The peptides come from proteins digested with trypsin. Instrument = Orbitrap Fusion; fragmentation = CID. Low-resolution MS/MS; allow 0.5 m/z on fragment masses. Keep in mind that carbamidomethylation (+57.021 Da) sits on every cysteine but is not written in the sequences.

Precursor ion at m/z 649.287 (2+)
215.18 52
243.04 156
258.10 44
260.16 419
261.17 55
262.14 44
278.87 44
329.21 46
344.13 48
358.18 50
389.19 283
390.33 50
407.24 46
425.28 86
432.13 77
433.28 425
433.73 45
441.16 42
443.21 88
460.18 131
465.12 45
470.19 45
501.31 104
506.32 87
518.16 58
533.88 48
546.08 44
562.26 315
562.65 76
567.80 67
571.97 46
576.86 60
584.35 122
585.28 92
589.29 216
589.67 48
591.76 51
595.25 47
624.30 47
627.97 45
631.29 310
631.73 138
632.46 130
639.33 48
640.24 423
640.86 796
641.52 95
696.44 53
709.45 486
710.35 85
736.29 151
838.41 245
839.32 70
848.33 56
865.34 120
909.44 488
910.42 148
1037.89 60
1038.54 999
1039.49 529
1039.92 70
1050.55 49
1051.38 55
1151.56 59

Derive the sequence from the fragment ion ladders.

From precursor m/z 649.287 and charge 2+, the neutral mass comes to 1296.559 Da.

y ladder as read from the C-terminus, with water plus a proton (19.018) as the base:
y? 433.28: +414.26 = an unread stretch
y? 562.26: +128.98 = E
y? 709.45: +147.19 = F
y? 838.41: +128.96 = E
y? 909.44: +71.03 = A
y? 1038.54: +129.10 = E
Subtract the last y ion from the whole peptide (MH+): 259.03 = a gap that fits C(+57.02) + V, or K/Q + M (order open)

In the b series, reading runs from the N-terminus and begins at a proton (1.007):
b2 260.16: +259.15 = a gap that fits C(+57.02) + V, or K/Q + M (order open)
b3 389.19: +129.03 = E
b4 460.18: +70.99 = A
b5 589.29: +129.11 = E
b6 736.29: +147.00 = F
b7 865.34: +129.05 = E
b9 1050.55: +185.21 = a gap that fits A + N, or G + K/Q (order open)
b10 1151.56: +101.01 = T
From the last b ion to the whole peptide (MH+ - H2O): 128.00 = K/Q

From these steps alone: {259.15}EAEFE{185.21}T(K/Q).

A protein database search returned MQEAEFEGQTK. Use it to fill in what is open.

MQ accounts for the 259.15 gap (calc. 259.099).
GQ accounts for the 185.21 gap (calc. 185.080).
Whole peptide: calculated 1296.566 Da, measured 1296.559.

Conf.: 0.99
Interpreted peaks: y(9) 1038.54; y(9)+i 1039.49; y(8) 909.44; y(6) 709.45; y(4) 433.28; p-18^2 640.24; b(2) 260.16; y(5) 562.26; b(3) 389.19; y(7) 838.41; b(5) 589.29; b(2)-17 243.04; b(6) 736.29; y(8)+i 910.42; b(4) 460.18; b(7) 865.34; b(4)-17 443.21; y(6)+i 710.35; a(4) 432.13; y(7)+i 839.32; b(10) 1151.56; b(7)-17 848.33; b(3)+i 390.33; y(3)-18 358.18; b(9) 1050.55